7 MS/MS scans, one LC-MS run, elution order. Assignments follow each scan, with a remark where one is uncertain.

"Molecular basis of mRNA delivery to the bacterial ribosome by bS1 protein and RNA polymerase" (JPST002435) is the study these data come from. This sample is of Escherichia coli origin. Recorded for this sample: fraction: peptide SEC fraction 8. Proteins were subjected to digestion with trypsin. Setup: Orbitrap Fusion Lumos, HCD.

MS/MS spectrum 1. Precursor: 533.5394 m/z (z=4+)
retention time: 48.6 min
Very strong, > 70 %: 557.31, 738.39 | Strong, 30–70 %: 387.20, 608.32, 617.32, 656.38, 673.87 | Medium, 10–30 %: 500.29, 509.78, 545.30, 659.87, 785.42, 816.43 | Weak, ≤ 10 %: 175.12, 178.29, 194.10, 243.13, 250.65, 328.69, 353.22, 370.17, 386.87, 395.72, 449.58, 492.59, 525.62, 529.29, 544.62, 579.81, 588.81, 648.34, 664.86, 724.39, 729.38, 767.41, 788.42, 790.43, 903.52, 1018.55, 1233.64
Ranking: {"ANRPHTLIDASGLEVGLPDR": "99%"}
From protein: 2,3-bisphosphoglycerate-independent phosphoglycerate mutase (gpmI, Q8XDE9)
Assignments: 175.12 [y1], 194.10 [y3²⁺], 243.13 [int(LE)], 250.65 [y4²⁺], 328.69 [y6²⁺], 370.17 [y3-NH3], 387.20 [y3], 395.72 [b7²⁺], 449.58 [b13³⁺], 492.59 [b14³⁺], 500.29 [y4], 509.78 [b9²⁺], 525.62 [b15³⁺], 529.29 [prec-NH3⁴⁺], 544.62 [b16³⁺], 545.30 [b10²⁺], 557.31 [y5], 579.81 [b11-H2O²⁺], 588.81 [b11²⁺], 608.32 [b12-H2O²⁺], 617.32 [b12²⁺], 656.38 [y6], 664.86 [b13-H2O²⁺], 673.87 [b13²⁺], 729.38 [b14-H2O²⁺], 738.39 [b14²⁺], 767.41 [y7-H2O], 785.42 [y7], 790.43 [b7], 816.43 [b16²⁺], 903.52 [b8], 1018.55 [b9], 1233.64 [b12]

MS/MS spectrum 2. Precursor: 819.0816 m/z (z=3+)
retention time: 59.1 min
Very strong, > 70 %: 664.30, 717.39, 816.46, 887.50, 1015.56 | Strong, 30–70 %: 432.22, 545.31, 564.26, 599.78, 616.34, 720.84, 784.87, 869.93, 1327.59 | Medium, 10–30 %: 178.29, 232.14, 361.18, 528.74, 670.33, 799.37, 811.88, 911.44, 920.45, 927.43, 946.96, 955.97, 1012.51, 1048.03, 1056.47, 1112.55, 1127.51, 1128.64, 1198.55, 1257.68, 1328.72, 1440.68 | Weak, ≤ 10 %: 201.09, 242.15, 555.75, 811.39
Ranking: {"RQEQQEQEAAELQAVTAIAEGR": "99%"}
From protein: DNA-directed RNA polymerase subunit omega (rpoZ, P0A802)
Assignments: 201.09 [int(EA)], 232.14 [y2], 242.15 [int(LQ)], 361.18 [y3], 432.22 [y4], 528.74 [b8²⁺], 545.31 [y5], 555.75 [b9-NH3²⁺], 564.26 [b9²⁺], 599.78 [b10²⁺], 616.34 [y6], 664.30 [b11²⁺], 670.33 [b5], 717.39 [y7], 720.84 [b12²⁺], 784.87 [b13²⁺], 799.37 [b6], 811.39 [b14-H2O²⁺], 811.88 [b14-NH3²⁺], 816.46 [y8], 869.93 [b15²⁺], 887.50 [y9], 911.44 [b16-H2O²⁺], 920.45 [b16²⁺], 927.43 [b7], 946.96 [b17-H2O²⁺], 955.97 [b17²⁺], 1012.51 [b18²⁺], 1015.56 [y10], 1048.03 [b19²⁺], 1056.47 [b8], 1112.55 [b20²⁺], 1127.51 [b9], 1128.64 [y11], 1198.55 [b10], 1257.68 [y12], 1327.59 [b11], 1328.72 [y13], 1440.68 [b12]

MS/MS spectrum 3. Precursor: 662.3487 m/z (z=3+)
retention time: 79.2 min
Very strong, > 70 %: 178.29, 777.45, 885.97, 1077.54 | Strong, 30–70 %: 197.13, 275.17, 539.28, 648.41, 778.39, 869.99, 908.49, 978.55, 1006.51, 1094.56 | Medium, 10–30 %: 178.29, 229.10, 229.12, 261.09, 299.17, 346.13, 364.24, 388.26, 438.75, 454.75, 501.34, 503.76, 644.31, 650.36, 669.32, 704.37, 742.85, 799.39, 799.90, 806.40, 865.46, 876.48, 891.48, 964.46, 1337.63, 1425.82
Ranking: none found

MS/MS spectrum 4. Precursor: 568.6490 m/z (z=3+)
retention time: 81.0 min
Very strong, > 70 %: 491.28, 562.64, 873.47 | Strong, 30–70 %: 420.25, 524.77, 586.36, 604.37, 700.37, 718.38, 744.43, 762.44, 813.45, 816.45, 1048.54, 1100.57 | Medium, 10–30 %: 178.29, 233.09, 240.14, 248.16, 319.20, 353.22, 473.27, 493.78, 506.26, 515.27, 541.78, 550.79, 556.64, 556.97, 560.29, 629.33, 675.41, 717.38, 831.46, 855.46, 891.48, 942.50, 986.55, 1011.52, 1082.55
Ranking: {"EKIFEALE(-18.01)SALATATK": "70%", "EKIFEALES(-18.01)ALATATK": "20%"}
From protein: Transcription termination/antitermination protein NusA (nusA, P0AFF8)
Assignments (top candidate): 240.14 [b2-H2O], 248.16 [y2], 319.20 [y3], 353.22 [b3-H2O], 420.25 [y4], 473.27 [y5-H2O], 491.28 [y5], 493.78 [y10²⁺], 506.26 [b9-H2O²⁺], 515.27 [b9²⁺], 541.78 [b10-H2O²⁺], 550.79 [b10²⁺], 562.64 [prec-H2O³⁺], 586.36 [y6-H2O], 604.37 [y6], 629.33 [b5-H2O], 675.41 [y7], 700.37 [b6-H2O], 718.38 [b6], 744.43 [y8-H2O], 762.44 [y8], 813.45 [b7-H2O], 831.46 [b7], 855.46 [y9-H2O], 873.47 [y9], 942.50 [b8], 986.55 [y10], 1011.52 [b9-H2O], 1082.55 [b10-H2O], 1100.57 [b10]

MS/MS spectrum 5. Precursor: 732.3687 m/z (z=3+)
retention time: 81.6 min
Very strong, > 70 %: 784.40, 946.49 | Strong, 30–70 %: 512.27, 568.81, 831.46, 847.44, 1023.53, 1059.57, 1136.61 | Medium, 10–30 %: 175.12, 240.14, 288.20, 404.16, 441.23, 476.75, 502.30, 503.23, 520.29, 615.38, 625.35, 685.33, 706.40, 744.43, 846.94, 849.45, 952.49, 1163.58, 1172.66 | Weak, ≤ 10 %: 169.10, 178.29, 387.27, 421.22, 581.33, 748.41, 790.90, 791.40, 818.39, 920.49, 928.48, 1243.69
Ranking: {"GW(+31.99)QVPAFTLGGEATDIVVM(+15.99)R": "85%", "anything else": "15%"}
Assignments: 175.12 [y1], 404.16 [b3], 421.22 [y3], 503.23 [b4], 520.29 [y4], 748.41 [y6], 818.39 [b7], 846.94 [y16²⁺], 847.44 [y16²⁺ isotope], 849.45 [y7], 920.49 [y8], 1163.58 [y11]

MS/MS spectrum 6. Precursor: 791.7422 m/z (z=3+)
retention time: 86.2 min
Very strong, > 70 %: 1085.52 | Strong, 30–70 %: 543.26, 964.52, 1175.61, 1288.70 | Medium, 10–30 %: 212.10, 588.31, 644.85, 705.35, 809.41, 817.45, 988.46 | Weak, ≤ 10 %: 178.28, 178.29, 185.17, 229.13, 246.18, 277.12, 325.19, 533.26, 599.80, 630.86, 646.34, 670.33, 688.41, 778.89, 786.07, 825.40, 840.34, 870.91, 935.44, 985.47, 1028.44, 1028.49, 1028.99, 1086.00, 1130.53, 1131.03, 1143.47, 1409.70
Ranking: no confident match

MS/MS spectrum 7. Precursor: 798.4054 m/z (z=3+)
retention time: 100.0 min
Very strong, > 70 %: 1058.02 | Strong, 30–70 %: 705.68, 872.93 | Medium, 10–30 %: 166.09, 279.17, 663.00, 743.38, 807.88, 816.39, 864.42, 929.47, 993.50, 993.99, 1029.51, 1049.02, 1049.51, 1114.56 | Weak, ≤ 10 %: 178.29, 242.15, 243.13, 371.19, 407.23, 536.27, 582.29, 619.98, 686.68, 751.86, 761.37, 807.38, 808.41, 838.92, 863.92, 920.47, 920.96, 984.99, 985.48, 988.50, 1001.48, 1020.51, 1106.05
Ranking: {"GAAYLAGLAVGFWQNLDELQEK": "60%", "anything else": "40%"}
Assignments: 761.37 [y6], 838.92 [y14²⁺], 988.50 [y8]